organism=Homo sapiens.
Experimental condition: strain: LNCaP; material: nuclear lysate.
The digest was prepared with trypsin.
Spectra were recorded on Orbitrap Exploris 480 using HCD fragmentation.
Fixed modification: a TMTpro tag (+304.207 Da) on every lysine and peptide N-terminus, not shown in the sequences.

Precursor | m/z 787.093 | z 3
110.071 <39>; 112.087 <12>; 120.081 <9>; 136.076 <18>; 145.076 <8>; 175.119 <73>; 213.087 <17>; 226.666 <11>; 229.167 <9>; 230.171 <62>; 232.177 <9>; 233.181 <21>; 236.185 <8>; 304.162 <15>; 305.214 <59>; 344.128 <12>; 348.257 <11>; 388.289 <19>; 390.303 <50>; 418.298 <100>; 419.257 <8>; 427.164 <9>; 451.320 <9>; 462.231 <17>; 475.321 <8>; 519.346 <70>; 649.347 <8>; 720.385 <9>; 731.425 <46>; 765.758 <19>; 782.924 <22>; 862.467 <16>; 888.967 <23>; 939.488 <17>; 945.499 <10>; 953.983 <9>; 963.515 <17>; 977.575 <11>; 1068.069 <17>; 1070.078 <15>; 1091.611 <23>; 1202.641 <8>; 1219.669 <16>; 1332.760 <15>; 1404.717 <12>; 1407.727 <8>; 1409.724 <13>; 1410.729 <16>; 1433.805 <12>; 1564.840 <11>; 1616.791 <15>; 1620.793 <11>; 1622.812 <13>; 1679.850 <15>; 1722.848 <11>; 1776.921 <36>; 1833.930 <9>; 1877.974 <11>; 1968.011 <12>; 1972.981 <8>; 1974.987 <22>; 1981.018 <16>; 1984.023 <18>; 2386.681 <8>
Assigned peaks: y1 175.119; y2 304.162; y4 462.231; b1 418.298; b2 519.346; b4 731.425; b5 862.467; b6 963.515; y6-CH4SO 977.575; y7-CH4SO 1091.611; y8-CH4SO 1219.669; y9-CH4SO 1332.760; y10-CH4SO 1433.805; y11-CH4SO 1564.840; y13-CH4SO 1776.921; y14-CH4SO 1877.974; b6-H2O 945.499; a1 390.303; parent-CH4SO³⁺ 765.758; int(PDM) 344.128; Imm-R-NH3 112.087; intact tag 305.214
Potential peptides:
* ITPDMTLQNM(ox)KGTER	99%
Chemical formula: C87[13C]14H173N23[15N]4O32S2 | Calculated monoisotopic mass: 2358.2532 Da | Matched intensity: 52% | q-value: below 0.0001 | Protein match: E3 SUMO-protein ligase RanBP2 (RANBP2, P49792) | Residues: 2386-2400 | Organism: Homo sapiens | Measured neutral mass: 2358.257 Da | Order taken from the database: P3-D4, L7-K11, G12-T13